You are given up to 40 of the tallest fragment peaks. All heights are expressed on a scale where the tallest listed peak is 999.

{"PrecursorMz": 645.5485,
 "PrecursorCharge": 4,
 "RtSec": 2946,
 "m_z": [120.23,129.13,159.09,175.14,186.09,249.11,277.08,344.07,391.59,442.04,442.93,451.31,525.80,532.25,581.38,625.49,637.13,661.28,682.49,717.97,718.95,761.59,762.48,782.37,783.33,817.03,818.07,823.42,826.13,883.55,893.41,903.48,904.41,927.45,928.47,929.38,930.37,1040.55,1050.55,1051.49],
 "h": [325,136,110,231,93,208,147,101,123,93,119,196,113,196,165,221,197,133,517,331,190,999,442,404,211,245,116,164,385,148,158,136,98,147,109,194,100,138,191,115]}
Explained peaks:
175.14 → y1
532.25 → y4
661.28 → y5
903.48 → y7
1050.55 → y8
525.80 → y8^2+
625.49 → y10^2+
682.49 → y11^2+
717.97 → y12^2+
761.59 → y13^2+
826.13 → y14^2+
277.08 → b2
782.37 → b6
391.59 → b6^2+
929.38 → b7
817.03 → y14-H2O^2+
249.11 → a2
120.23 → immonium F
783.33 → b6 M+1
904.41 → y7 M+1
930.37 → b7 M+1
1051.49 → y8 M+1
Possible peptides:
  FEKDFDFESANAQFNKEEIDR (prob. 0.99)
Bonds covered: 12 of 20; Protein: Protein LSM14 homolog A (Lsm14a, Q8K2F8); Protein positions: 291-311; Observed mass: 2578.165 Da

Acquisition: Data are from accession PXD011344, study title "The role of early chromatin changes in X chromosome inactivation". The sample analysed here came from Mus musculus. Sample details: strain: TX1072 female embryonic stem cell line or derived clone; material: embryonic stem cell nuclear extract; extract: anti-FLAG immunoprecipitation, on-bead digest. The sample was digested using trypsin. For these measurements the instrument was Orbitrap Fusion and fragmentation was done by HCD. Fragments were measured at unit resolution, so match them within 0.5 m/z.